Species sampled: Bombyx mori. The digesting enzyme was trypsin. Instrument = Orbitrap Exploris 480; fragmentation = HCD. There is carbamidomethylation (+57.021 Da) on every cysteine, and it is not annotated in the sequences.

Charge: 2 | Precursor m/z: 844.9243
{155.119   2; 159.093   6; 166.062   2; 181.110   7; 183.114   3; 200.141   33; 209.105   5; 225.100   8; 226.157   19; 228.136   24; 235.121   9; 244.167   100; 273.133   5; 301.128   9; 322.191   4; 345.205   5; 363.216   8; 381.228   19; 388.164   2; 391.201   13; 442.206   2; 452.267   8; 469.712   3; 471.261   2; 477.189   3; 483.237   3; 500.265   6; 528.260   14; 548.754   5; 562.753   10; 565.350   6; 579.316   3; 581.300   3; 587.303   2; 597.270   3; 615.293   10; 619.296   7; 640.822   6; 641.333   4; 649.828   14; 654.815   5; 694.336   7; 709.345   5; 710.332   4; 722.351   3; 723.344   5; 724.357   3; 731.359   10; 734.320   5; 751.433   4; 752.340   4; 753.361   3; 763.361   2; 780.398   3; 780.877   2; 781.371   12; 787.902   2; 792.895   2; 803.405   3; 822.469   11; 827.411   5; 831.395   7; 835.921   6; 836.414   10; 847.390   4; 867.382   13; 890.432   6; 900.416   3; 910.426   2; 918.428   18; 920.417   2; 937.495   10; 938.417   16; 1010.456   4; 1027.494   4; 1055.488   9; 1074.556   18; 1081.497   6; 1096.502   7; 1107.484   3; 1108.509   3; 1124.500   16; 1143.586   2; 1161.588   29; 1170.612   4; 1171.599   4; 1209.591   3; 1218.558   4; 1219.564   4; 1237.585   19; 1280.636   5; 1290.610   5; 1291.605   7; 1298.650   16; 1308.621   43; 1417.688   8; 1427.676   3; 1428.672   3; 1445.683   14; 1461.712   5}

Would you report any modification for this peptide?
None.

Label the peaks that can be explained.
244.167  y2
381.228  y3
452.267  y4
565.350  y5
751.433  y6
822.469  y7
937.495  y8
1074.556  y9
1161.588  y10
581.300  y10 2+
1298.650  y11
649.828  y11 2+
1461.712  y12
731.359  y12 2+
787.902  y13 2+
228.136  b2
391.201  b3
528.260  b4
615.293  b5
867.382  b7
938.417  b8
469.712  b8 2+
1124.500  b9
562.753  b9 2+
1237.585  b10
619.296  b10 2+
1308.621  b11
654.815  b11 2+
1445.683  b12
723.344  b12 2+
226.157  y2-H2O
363.216  y3-H2O
1143.586  y10-H2O
1280.636  y11-H2O
640.822  y11-H2O 2+
722.351  y12-H2O 2+
1219.564  b10-H2O
1290.610  b11-H2O
1291.605  b11-NH3
1427.676  b12-H2O
763.361  b13-NH3 2+
200.141  a2
500.265  a4
910.426  a8
1096.502  a9
1209.591  a10
1417.688  a12
835.921  precursor-H2O 2+
836.414  precursor-NH3 2+
181.110  int(AH-CO)
209.105  int(AH)
225.100  int(HS)
235.121  int(HP)
322.191  int(LAH)
388.164  int(YHS)
477.189  int(HSHD)
159.093  immonium W
1428.672  b12-H2O isotope

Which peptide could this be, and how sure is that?
NLYHSHDAWLAHPK - 99%